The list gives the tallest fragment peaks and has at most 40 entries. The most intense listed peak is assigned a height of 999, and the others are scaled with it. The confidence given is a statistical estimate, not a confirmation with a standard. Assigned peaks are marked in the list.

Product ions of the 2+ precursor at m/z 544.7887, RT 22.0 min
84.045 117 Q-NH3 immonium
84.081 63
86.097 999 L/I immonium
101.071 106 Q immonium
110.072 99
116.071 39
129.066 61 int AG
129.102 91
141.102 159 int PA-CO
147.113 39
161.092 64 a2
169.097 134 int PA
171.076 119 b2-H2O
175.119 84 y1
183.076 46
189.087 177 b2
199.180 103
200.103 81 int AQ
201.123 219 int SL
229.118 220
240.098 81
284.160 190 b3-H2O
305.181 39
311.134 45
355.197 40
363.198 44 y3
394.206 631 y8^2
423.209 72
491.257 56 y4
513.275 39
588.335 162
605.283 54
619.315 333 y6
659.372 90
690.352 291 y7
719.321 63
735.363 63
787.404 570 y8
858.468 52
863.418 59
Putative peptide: TSLPAGAQSTR
Estimated confidence: 99%
Modified residues: none
Explained intensity: 74%
Species: Sparus aurata
Residues whose order the peaks leave open: T1-S2, G6-A7, S9-T10

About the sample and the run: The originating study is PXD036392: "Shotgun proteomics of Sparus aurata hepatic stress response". Taxonomy: Sparus aurata. The protease here was trypsin. Mass spectrometer: Q Exactive.